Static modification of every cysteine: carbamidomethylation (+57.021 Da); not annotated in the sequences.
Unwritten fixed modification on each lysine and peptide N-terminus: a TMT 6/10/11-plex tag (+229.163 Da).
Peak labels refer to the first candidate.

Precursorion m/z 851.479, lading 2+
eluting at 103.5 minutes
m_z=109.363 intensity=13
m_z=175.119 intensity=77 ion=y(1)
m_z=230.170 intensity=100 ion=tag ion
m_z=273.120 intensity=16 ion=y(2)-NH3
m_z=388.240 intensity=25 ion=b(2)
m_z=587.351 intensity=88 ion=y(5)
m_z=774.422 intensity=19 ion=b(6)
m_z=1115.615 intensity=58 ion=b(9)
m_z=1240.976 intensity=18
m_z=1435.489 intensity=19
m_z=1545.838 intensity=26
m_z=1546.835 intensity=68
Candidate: ASIGESLLDVVVDR (90%)
Modified residues: only the fixed ones | Elemental formula: C71[13C]4H129N18[15N]O25 | Intensity explained: 72% | Cleavages seen: 4 of 13 | Source protein: Adrenodoxin, mitochondrial (fdx1, E7F7J1) | Protein positions: 69-82 | Precursor neutral mass: 1700.943 Da | Stretches of unproven order: A1-S2, I3-S6, L7-D9, V10-D13

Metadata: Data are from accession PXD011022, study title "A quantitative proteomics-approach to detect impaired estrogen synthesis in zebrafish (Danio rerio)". The sample originates from Danio rerio. Sample details: material: liver; time: 21 days exposure. Proteolysis was carried out with trypsin. The experiment used Q Exactive as its mass spectrometer.